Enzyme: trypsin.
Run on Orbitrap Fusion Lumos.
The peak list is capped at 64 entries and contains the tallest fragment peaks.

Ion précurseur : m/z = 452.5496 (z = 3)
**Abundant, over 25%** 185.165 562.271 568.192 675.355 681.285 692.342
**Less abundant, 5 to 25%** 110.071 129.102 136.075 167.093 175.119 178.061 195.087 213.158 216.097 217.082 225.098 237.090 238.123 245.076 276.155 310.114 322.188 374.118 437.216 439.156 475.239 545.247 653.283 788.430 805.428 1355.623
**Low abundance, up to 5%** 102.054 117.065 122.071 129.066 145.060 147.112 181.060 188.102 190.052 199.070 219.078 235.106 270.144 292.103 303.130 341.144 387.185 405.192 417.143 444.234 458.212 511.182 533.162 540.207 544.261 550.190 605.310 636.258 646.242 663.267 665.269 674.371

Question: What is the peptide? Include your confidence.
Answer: GHDEELISHYR (almost certain, 99%)

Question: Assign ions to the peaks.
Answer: y4 = 562.271, y5 = 675.355, b6 = 681.285, b5 = 568.192, b2 = 195.087, y3 = 475.239, y1 = 175.119, imm H = 110.071, a2 = 167.093, DEE internal = 374.118, SH internal = 225.098, DE internal = 245.076, y3++ = 238.123, imm Y = 136.075, b3 = 310.114, DE-CO internal = 217.082, b4 = 439.156, y4-NH3 = 545.247, parent = 1355.623, a6 = 653.283, y4-H2O = 544.261, b5-H2O = 550.190, b3-H2O = 292.103, a5 = 540.207, b6++ = 341.144, b6-H2O = 663.267, imm E = 102.054, y3-NH3 = 458.212